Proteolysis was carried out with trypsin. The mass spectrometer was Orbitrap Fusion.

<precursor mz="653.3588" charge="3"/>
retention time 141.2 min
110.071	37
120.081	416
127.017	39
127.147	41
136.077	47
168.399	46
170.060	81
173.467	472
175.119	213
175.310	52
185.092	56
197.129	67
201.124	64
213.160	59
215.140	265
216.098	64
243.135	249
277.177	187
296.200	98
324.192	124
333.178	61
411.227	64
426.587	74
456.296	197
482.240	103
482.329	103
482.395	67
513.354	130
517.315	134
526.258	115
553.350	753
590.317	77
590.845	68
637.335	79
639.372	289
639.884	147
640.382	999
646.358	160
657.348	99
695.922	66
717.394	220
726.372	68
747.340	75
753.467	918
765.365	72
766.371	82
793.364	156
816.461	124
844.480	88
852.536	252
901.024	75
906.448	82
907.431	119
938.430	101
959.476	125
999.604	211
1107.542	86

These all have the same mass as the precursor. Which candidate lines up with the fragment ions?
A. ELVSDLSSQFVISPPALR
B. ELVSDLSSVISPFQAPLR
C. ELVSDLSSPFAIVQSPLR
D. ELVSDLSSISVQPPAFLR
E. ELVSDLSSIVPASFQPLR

A, that is, ELVSDLSSQFVISPPALR.

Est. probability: 99%
Peak identities:
y6+ 640.382
y7+ 753.467
y5+ 553.350
imm F 120.081
a2+ 215.140
y8+ 852.536
b2+ 243.135
y1+ 175.119
y9+ 999.604
y4+ 456.296
y5++ 277.177
b9+ 959.476
b3-H2O+ 324.192
b5-H2O+ 526.258
b6+ 657.348
b7-H2O+ 726.372
b4-H2O+ 411.227
internal LS 201.124
internal SQ 216.098
internal LV 213.160
internal SP 185.092